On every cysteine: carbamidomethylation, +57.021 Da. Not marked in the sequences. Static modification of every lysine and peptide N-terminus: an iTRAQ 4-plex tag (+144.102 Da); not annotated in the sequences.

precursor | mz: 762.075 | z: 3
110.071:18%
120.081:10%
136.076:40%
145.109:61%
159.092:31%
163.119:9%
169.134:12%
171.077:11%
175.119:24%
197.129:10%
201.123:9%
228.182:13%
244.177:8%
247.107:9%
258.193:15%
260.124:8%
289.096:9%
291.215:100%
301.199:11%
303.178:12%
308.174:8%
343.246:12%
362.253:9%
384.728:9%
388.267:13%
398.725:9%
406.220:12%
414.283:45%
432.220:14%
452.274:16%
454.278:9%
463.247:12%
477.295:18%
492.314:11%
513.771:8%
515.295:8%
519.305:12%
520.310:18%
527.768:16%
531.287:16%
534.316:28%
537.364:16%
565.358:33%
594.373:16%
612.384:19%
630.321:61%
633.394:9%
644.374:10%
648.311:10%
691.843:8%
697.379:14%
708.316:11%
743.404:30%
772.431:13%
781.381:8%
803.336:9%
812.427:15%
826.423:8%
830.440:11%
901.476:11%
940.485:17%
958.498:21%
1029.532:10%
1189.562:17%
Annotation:
m/z 175.12: y1 +R
m/z 303.18: y3 +AG
m/z 432.22: y4 +E
m/z 531.29: y5 +V
m/z 644.37: y6 +L
m/z 772.43: y7 +Q
m/z 901.48: y8 +E
m/z 1029.53: y9 +Q
m/z 1189.56: y10 +C
m/z 244.18: b1 +V
m/z 343.25: b2 +V
m/z 414.28: b3 +A
m/z 612.38: b5 +PT
m/z 594.37: b5-H2O
m/z 145.11: tag ion
Possible peptides:
* VVAPTISSPVCQEQLVEAGR (prob. 99%)
PTMs: only the fixed ones; Chemical formula: C95[13C]3H166N27[15N]O32S; Intensity explained: 26%; Protein match: Talin-1 (Tln1, P26039); Protein positions: 722-741; Species: Mus musculus; Order not fixed by the main ion series: P4-T5, I6-V10, A18-G19

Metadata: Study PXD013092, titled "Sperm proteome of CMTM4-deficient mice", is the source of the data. Sample origin: Mus musculus. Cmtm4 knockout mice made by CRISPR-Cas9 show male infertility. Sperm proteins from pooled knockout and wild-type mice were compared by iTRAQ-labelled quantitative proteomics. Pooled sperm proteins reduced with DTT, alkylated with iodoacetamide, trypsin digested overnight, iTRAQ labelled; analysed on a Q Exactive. Sample conditions: material: sperm; itraq mix: Cmtm4 knockout and wild type. enzyme=trypsin. Acquired on Q Exactive.